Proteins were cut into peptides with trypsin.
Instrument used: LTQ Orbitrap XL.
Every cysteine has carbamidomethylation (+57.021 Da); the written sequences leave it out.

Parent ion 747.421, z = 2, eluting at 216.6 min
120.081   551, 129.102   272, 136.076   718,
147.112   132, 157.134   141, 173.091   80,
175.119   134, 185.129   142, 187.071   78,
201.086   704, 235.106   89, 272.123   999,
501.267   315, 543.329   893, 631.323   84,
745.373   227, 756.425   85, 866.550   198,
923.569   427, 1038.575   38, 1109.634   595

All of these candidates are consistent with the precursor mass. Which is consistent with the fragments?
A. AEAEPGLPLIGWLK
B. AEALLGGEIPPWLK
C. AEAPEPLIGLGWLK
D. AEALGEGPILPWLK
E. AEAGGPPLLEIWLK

D
The number of matched b and y ions is 3 for A, 5 for B, 3 for C, 7 for D and 3 for E.

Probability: 99%
Assignments: [(147.112, "y1+"), (543.329, "y4+"), (866.550, "y7+"), (923.569, "y8+"), (1109.634, "y10+"), (201.086, "b2+"), (272.123, "b3+"), (129.102, "y1-H2O+"), (173.091, "a2+"), (157.134, "internal AL-CO"), (185.129, "internal AL"), (187.071, "internal GE")]